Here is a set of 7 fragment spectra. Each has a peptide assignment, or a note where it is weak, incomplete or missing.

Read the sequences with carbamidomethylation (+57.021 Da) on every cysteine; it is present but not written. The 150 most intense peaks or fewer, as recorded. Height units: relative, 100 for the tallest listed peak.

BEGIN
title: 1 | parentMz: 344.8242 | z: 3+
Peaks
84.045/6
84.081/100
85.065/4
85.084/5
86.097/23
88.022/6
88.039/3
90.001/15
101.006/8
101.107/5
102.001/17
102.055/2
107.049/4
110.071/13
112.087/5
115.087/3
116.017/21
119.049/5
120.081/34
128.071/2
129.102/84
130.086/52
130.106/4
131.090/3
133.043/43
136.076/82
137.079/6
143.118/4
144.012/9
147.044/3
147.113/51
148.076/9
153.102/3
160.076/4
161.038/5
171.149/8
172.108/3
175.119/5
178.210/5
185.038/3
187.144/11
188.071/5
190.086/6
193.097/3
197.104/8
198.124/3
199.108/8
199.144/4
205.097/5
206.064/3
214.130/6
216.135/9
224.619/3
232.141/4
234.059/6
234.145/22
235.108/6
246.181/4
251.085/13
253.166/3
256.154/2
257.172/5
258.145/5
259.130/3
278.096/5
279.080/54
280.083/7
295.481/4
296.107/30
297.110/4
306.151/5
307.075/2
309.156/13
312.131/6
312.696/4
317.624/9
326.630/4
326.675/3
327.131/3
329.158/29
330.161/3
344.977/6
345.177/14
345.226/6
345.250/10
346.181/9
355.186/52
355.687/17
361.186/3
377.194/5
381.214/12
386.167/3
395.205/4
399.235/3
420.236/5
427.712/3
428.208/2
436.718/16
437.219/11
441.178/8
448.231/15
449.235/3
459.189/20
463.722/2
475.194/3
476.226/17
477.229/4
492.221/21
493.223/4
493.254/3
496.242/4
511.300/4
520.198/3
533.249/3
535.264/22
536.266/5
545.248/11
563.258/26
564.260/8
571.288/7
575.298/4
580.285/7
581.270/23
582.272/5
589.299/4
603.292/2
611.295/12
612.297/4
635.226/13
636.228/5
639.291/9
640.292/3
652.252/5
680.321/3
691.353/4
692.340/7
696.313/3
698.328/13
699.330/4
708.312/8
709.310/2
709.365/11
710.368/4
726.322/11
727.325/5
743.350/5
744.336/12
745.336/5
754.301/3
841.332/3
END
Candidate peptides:
* CYGRDFSK - very high, 99%
Neutral mass: 1031.451 Da
What each peak is: imm(K-NH3) = 84.08, imm(K-NH3) iso1 = 85.08, imm(D) = 88.04, imm(K) = 101.11, imm(R-NH3) = 112.09, imm(F) = 120.08, y1-H2O = 129.10, y1-NH3 = 130.09, y1-H2O iso1 = 130.11, y1-NH3 iso1 = 131.09, a1 = 133.04, imm(Y) = 136.08, imm(Y) iso1 = 137.08, y1 = 147.11, y2-H2O = 216.14, y2 = 234.15, a2 = 296.11, a2 iso1 = 297.11, b5-H2O^2 = 317.62, b5^2 = 326.63, y5^2 = 326.68, b5^2 iso1 = 327.13, int GRD = 329.16, int GRD iso1 = 330.16, y6^2 = 355.19, y6^2 iso1 = 355.69, int YGR = 377.19, y3 = 381.21, y7-H2O^2 = 427.71, y7-NH3^2 = 428.21, y7^2 = 436.72, y7^2 iso1 = 437.22, int GRDF = 476.23, int GRDF iso1 = 477.23, int YGRD = 492.22, int YGRD iso1 = 493.22, y4 = 496.24, b4-NH3 = 520.20, b5-NH3 = 635.23, b5-NH3 iso1 = 636.23, b5 = 652.25, y6-H2O = 691.35, y6-NH3 = 692.34, y6 = 709.37, y6 iso1 = 710.37

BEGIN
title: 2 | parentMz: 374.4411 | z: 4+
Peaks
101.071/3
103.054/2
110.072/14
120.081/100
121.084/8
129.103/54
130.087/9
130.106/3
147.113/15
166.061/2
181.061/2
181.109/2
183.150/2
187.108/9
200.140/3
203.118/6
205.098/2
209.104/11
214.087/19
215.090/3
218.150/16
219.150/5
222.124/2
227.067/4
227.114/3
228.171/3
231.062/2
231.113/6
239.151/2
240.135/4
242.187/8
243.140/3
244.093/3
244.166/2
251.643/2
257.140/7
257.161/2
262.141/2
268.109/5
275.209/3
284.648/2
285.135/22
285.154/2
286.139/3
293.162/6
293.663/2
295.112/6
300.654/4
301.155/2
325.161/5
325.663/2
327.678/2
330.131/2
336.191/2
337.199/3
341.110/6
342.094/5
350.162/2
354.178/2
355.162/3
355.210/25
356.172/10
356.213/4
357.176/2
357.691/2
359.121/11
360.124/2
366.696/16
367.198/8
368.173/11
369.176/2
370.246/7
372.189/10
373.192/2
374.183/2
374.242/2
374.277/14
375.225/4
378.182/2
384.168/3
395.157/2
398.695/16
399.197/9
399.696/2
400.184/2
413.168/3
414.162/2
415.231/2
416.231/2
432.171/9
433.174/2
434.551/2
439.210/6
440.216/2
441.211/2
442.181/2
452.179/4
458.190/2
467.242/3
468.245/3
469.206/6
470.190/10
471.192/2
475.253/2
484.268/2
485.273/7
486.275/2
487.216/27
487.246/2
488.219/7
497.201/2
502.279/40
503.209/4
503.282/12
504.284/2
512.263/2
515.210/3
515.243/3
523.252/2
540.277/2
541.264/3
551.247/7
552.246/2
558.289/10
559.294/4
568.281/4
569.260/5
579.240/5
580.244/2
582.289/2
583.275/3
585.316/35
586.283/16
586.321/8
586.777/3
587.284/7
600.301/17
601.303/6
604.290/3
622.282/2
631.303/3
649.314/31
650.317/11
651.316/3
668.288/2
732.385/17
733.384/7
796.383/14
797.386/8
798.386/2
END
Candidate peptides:
* LKQDDVFM(ox)FHAK - very high, 99%
Neutral mass: 1493.735 Da
What each peak is: imm(Q) = 101.07, imm(H) = 110.07, imm(F) = 120.08, imm(F) iso1 = 121.08, y1-H2O = 129.10, y1-NH3 = 130.09, y1-H2O iso1 = 130.11, y1 = 147.11, int HA-CO = 181.11, y2-H2O = 200.14, int HA = 209.10, y2 = 218.15, y2 iso1 = 219.15, int DD = 231.06, b2 = 242.19, b4^2 = 243.14, int QD = 244.09, y4^2 = 251.64, int FH-CO = 257.14, int KQ = 257.16, int FH = 285.14, int FH iso1 = 286.14, y5-CH4SO^2 = 293.16, y5-CH4SO^2 iso1 = 293.66, int FM(ox) = 295.11, b5^2 = 300.65, b5^2 iso1 = 301.16, y5^2 = 325.16, y5^2 iso1 = 325.66, int DDV = 330.13, y3-H2O = 337.20, y3 = 355.21, int FHA = 356.17, y3 iso1 = 356.21, int FHA iso1 = 357.18, int QDD = 359.12, int QDD iso1 = 360.12, y6-CH4SO^2 = 366.70, y6-CH4SO^2 iso1 = 367.20, b3 = 370.25, int KQD = 372.19, int KQD iso1 = 373.19, y6^2 = 398.70, y6^2 iso1 = 399.20, y6^2 iso2 = 399.70, int M(ox)FH = 432.17, int M(ox)FH iso1 = 433.17, int FM(ox)F = 442.18, int QDDV = 458.19, b4-NH3 = 468.25, y4-H2O = 484.27, b4 = 485.27, b4 iso1 = 486.28, int KQDD = 487.22, int KQDD iso1 = 488.22, y4 = 502.28, int M(ox)FHA = 503.21, y4 iso1 = 503.28, y4 iso2 = 504.28, int FM(ox)FH = 579.24, int FM(ox)FH iso1 = 580.24, b5-H2O = 582.29, b5-NH3 = 583.28, y5-CH4SO = 585.32, y5-CH4SO iso1 = 586.32, b5 = 600.30, b5 iso1 = 601.30, y5 = 649.31, y5 iso1 = 650.32, y5 iso2 = 651.32, y6-CH4SO = 732.39, y6-CH4SO iso1 = 733.38, y6 = 796.38, y6 iso1 = 797.39, y6 iso2 = 798.39

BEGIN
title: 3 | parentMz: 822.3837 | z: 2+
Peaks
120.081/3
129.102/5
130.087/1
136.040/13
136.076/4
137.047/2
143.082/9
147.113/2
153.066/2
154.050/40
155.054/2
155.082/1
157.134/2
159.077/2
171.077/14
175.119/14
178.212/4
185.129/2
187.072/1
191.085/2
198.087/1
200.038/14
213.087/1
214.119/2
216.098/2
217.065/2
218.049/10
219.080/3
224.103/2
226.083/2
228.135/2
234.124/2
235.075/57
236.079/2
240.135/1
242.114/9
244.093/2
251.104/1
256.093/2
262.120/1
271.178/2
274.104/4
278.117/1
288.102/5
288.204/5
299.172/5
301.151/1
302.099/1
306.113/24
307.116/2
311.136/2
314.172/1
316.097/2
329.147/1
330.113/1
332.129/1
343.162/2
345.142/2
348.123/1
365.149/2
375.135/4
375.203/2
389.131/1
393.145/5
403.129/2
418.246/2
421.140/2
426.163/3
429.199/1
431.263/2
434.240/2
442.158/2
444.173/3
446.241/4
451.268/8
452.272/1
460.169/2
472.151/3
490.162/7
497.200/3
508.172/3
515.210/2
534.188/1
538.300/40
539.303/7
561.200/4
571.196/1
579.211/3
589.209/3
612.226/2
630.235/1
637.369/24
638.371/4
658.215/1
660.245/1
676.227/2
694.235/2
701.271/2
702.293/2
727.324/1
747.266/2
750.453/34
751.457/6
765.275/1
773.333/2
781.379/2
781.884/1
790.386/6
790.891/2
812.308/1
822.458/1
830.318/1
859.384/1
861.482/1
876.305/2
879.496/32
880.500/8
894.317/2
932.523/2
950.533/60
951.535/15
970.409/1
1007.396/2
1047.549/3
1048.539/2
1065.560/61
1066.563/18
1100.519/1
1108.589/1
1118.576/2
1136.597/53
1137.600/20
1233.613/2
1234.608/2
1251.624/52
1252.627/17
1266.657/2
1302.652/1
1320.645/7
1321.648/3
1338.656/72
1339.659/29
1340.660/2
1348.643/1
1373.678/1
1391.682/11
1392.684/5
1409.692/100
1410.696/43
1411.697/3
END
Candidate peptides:
* SM(ox)ASDADAELVSYIR - very high, 99%
Neutral mass: 1642.753 Da
What each peak is: imm(Y) = 136.08, int AS = 159.08, b2-CH4SO = 171.08, y1 = 175.12, int DA = 187.07, int M(ox)A-CO = 191.09, b2-H2O = 217.07, int M(ox)A = 219.08, b2 = 235.08, b2 iso1 = 236.08, b3-CH4SO = 242.11, int SY = 251.10, int ASD-H2O = 256.09, y2-NH3 = 271.18, int ASD = 274.10, a3 = 278.12, b3-H2O = 288.10, y2 = 288.20, int DAD = 302.10, b3 = 306.11, b3 iso1 = 307.12, int AEL = 314.17, b4-CH4SO = 329.15, int ASDA = 345.14, a4 = 365.15, b4-H2O = 375.14, int SDAD = 389.13, b4 = 393.15, int M(ox)ASD = 421.14, int DAEL = 429.20, y3-NH3 = 434.24, b5-CH4SO = 444.17, y3 = 451.27, y3 iso1 = 452.27, b5-H2O = 490.16, b5 = 508.17, b6-CH4SO = 515.21, y4 = 538.30, y4 iso1 = 539.30, b6-H2O = 561.20, b6 = 579.21, b7-CH4SO = 630.24, y5 = 637.37, y5 iso1 = 638.37, b7-H2O = 676.23, b7 = 694.24, b8-CH4SO = 701.27, b8-H2O = 747.27, y6 = 750.45, y6 iso1 = 751.46, b8 = 765.28, parent-CH4SO^2 = 790.39, parent-CH4SO^2 iso1 = 790.89, b9-CH4SO = 830.32, y7-H2O = 861.48, b9-H2O = 876.31, y7 = 879.50, y7 iso1 = 880.50, b9 = 894.32, y8-H2O = 932.52, y8 = 950.53, y8 iso1 = 951.54, b10 = 1007.40, y9-H2O = 1047.55, y9-NH3 = 1048.54, y9 = 1065.56, y9 iso1 = 1066.56, y10 = 1136.60, y10 iso1 = 1137.60, y11-H2O = 1233.61, y11-H2O iso1 = 1234.61, y11 = 1251.62, y11 iso1 = 1252.63, y12-H2O = 1320.65, y12-H2O iso1 = 1321.65, y12 = 1338.66, y12 iso1 = 1339.66, y12 iso2 = 1340.66, y13-H2O = 1391.68, y13-H2O iso1 = 1392.68, y13 = 1409.69, y13 iso1 = 1410.70, y13 iso2 = 1411.70

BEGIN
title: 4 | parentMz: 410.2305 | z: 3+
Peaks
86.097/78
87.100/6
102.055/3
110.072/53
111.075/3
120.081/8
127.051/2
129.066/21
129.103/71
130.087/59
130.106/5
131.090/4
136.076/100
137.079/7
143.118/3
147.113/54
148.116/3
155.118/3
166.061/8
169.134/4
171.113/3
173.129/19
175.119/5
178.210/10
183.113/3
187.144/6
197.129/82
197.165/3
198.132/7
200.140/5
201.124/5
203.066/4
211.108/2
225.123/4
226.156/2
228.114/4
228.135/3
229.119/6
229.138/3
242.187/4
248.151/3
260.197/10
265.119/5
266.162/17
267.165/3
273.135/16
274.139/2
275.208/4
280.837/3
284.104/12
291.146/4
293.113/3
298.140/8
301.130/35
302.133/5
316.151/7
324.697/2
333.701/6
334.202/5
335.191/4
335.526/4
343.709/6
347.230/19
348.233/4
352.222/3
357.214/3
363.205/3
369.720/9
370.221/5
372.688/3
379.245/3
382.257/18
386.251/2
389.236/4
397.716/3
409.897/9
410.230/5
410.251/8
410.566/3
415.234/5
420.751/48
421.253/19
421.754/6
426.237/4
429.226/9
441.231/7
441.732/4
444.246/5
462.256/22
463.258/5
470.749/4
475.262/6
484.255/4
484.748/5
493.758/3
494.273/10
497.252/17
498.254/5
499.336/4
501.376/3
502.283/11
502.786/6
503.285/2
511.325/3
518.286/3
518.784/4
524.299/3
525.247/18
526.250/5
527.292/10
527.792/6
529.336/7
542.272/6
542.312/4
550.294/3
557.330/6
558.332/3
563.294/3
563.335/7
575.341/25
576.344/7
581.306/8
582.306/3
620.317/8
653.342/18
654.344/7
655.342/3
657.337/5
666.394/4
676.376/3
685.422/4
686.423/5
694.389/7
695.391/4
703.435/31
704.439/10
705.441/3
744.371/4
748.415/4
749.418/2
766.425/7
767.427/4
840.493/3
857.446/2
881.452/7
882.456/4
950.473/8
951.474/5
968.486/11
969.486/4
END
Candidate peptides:
* (pyro)-EIYHKLDSIK isolated at M+1 - very high, 99%
Neutral mass: 1227.670 Da (M+1 peak)
What each peak is: imm(L/I) = 86.10, imm(L/I) iso1 = 87.10, imm(E) = 102.06, imm(H) = 110.07, imm(H) iso1 = 111.08, y1-H2O = 129.10, y1-NH3 = 130.09, y1-H2O iso1 = 130.11, y1-NH3 iso1 = 131.09, imm(Y) = 136.08, imm(Y) iso1 = 137.08, y1 = 147.11, y1 iso1 = 148.12, int SI-CO = 173.13, int SI-H2O = 183.11, a2 = 197.13, a2 iso1 = 198.13, int SI = 201.12, int DS = 203.07, b2 = 225.12, int LD = 229.12, y2-H2O = 242.19, y2 = 260.20, int HK = 266.16, int HK iso1 = 267.17, int YH-CO = 273.14, int YH-CO iso1 = 274.14, y7^3 = 280.84, int LDS-H2O = 298.14, int YH = 301.13, int YH iso1 = 302.13, int LDS = 316.15, y8^3 = 335.19, y8^3 iso1 = 335.53, y6-NH3^2 = 343.71, y3 = 347.23, y3 iso1 = 348.23, y6^2 = 352.22, int KLD = 357.21, int HKL = 379.25, parent^3 = 409.90, parent^3 iso1 = 410.23, parent^3 iso2 = 410.57, y7^2 = 420.75, y7^2 iso1 = 421.25, y7^2 iso2 = 421.75, int YHK = 429.23, b7^2 = 441.23, b7^2 iso1 = 441.73, y4-H2O = 444.25, y4 = 462.26, y4 iso1 = 463.26, b8^2 = 484.75, int HKLD = 494.27, a4 = 497.25, a4 iso1 = 498.25, y8^2 = 502.28, y8^2 iso1 = 502.79, y8^2 iso2 = 503.29, b4 = 525.25, b4 iso1 = 526.25, int IYHK = 542.31, y5-H2O = 557.33, y5-H2O iso1 = 558.33, y5 = 575.34, y5 iso1 = 576.34, b5 = 653.34, b5 iso1 = 654.34, b5 iso2 = 655.34, y6-H2O = 685.42, y6-H2O iso1 = 686.42, y6 = 703.44, y6 iso1 = 704.44, y6 iso2 = 705.44, b6-H2O = 748.42, b6-H2O iso1 = 749.42, b6 = 766.43, b6 iso1 = 767.43, y7 = 840.49, b7 = 881.45, b7 iso1 = 882.46, b8-H2O = 950.47, b8-H2O iso1 = 951.47, b8 = 968.49, b8 iso1 = 969.49

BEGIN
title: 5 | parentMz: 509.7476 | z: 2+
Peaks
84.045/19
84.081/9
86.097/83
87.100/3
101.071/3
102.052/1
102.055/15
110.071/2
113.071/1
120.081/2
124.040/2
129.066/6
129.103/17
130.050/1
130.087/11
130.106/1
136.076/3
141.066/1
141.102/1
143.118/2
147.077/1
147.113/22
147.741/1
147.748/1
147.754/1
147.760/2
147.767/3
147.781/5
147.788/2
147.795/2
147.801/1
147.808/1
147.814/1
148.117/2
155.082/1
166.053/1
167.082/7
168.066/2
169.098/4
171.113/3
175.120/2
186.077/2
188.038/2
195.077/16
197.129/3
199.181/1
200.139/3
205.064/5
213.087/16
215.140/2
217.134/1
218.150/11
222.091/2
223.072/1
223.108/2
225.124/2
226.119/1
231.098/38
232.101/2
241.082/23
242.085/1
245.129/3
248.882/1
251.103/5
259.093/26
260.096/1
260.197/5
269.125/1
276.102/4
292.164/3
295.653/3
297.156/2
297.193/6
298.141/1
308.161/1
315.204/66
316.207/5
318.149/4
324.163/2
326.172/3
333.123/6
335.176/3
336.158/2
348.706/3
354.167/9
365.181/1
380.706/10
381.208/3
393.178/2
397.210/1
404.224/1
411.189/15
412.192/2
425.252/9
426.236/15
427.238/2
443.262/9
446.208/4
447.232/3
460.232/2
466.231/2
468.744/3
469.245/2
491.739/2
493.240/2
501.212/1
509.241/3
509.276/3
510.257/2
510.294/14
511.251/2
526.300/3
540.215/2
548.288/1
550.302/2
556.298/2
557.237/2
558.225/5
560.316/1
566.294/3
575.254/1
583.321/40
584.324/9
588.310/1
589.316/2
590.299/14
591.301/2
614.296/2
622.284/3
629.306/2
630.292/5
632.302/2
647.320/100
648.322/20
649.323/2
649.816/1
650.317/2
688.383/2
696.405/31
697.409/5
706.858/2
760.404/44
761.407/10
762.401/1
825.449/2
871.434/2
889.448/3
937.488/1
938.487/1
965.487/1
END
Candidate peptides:
* EELGM(ox)QPAK - very high, 99%
Neutral mass: 1017.481 Da
What each peak is: imm(E-H2O) = 84.05, imm(K-NH3) = 84.08, imm(L/I) = 86.10, imm(L/I) iso1 = 87.10, imm(Q) = 101.07, a1 = 102.06, y1-H2O = 129.10, y1-NH3 = 130.09, y1-H2O iso1 = 130.11, int PA-CO = 141.10, int LG-CO = 143.12, y1 = 147.11, int PA = 169.10, int LG = 171.11, y2-H2O = 200.14, int GM(ox) = 205.06, y2 = 218.15, int QP = 226.12, a2 = 231.10, a2 iso1 = 232.10, b2-H2O = 241.08, b2-H2O iso1 = 242.09, b2 = 259.09, b2 iso1 = 260.10, int M(ox)Q = 276.10, y6-CH4SO^2 = 292.16, y5^2 = 295.65, int QPA = 297.16, y3-H2O = 297.19, y3 = 315.20, y3 iso1 = 316.21, int LGM(ox) = 318.15, y6^2 = 324.16, int GM(ox)Q = 333.12, y7-CH4SO^2 = 348.71, b3-H2O = 354.17, y7^2 = 380.71, y7^2 iso1 = 381.21, b4-H2O = 411.19, b4-H2O iso1 = 412.19, y4-H2O = 425.25, y4-NH3 = 426.24, y4-NH3 iso1 = 427.24, y4 = 443.26, int LGM(ox)Q = 446.21, y5-CH4SO = 526.30, b5-H2O = 558.23, y6-CH4SO = 583.32, y6-CH4SO iso1 = 584.32, y5 = 590.30, y5 iso1 = 591.30, y6-NH3 = 630.29, y6 = 647.32, y6 iso1 = 648.32, y6 iso2 = 649.32, y7-CH4SO = 696.41, y7-CH4SO iso1 = 697.41, y7 = 760.40, y7 iso1 = 761.41, y7 iso2 = 762.40, y8-CH4SO = 825.45, y8-H2O = 871.43, y8 = 889.45

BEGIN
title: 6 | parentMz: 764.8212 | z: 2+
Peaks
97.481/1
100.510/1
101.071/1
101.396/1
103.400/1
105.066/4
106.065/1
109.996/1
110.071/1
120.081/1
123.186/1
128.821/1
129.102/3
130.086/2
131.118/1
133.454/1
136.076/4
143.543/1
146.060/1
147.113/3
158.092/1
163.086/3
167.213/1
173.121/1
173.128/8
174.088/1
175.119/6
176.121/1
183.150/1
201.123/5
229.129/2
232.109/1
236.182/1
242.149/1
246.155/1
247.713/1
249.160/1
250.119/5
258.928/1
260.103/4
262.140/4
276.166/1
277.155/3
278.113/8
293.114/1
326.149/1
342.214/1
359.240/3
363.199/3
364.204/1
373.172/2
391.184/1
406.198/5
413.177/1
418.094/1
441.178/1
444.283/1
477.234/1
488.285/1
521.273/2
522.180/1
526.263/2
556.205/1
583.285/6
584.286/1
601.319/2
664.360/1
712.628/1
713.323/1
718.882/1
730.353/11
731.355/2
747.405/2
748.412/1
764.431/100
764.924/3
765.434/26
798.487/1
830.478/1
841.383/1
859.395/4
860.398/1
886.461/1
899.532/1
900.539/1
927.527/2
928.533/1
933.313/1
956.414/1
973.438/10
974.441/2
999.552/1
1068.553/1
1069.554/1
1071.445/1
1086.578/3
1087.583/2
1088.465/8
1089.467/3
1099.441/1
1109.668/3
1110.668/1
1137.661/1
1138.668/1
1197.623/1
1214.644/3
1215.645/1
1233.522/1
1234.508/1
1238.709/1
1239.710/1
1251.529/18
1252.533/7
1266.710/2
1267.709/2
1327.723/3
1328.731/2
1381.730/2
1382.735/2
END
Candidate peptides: no reliable match
Neutral mass: 1527.628 Da

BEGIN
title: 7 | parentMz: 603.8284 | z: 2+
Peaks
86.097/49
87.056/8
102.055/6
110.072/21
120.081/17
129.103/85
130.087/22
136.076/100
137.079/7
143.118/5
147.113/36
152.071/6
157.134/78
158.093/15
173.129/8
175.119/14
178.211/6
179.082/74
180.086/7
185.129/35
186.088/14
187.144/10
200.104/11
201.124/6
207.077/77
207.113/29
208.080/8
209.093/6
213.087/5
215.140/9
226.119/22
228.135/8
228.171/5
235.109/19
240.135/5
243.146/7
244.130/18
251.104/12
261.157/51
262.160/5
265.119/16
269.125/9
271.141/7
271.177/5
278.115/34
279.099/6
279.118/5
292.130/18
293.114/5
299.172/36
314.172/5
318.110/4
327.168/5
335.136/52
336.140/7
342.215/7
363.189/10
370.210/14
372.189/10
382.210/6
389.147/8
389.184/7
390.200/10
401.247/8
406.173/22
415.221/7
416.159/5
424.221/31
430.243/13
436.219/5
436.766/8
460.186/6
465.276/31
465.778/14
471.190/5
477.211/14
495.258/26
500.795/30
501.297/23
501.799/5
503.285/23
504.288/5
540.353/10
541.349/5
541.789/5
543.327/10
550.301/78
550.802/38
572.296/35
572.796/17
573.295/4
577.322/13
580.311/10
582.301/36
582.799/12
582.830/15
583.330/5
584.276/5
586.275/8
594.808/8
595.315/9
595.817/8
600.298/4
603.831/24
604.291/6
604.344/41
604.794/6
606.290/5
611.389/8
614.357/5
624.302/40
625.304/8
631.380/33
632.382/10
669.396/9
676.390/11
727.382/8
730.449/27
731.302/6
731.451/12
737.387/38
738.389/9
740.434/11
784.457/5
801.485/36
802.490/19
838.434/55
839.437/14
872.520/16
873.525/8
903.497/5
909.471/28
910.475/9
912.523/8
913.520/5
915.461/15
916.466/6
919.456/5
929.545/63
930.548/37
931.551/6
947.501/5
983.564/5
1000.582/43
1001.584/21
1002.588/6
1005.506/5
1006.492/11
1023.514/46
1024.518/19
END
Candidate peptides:
* (ac)-YAGAAVKIENK isolated at M+1 - very high, 99%
Neutral mass: 1205.642 Da (M+1 peak)
What each peak is: imm(L/I) = 86.10, imm(N) = 87.06, imm(E) = 102.06, y1-H2O = 129.10, y1-NH3 = 130.09, imm(Y) = 136.08, imm(Y) iso1 = 137.08, y1 = 147.11, int AGA = 200.10, y2-H2O = 243.15, y2-NH3 = 244.13, y2 = 261.16, y2 iso1 = 262.16, int AGAA = 271.14, int GAAV = 299.17, y3-H2O = 372.19, y3 = 390.20, y7^2 = 401.25, y8^2 = 436.77, y9^2 = 465.28, y9^2 iso1 = 465.78, y10^2 = 500.80, y10^2 iso1 = 501.30, y10^2 iso2 = 501.80, y4 = 503.29, y4 iso1 = 504.29, y5-NH3 = 614.36, y5 = 631.38, y5 iso1 = 632.38, y6 = 730.45, y6 iso1 = 731.45, y7-NH3 = 784.46, y7 = 801.49, y7 iso1 = 802.49, y8 = 872.52, y8 iso1 = 873.53, y9-NH3 = 912.52, y9-NH3 iso1 = 913.52, y9 = 929.55, y9 iso1 = 930.55, y9 iso2 = 931.55, y10-NH3 = 983.56, y10 = 1000.58, y10 iso1 = 1001.58, y10 iso2 = 1002.59

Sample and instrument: The specimen is from Borreliella burgdorferi.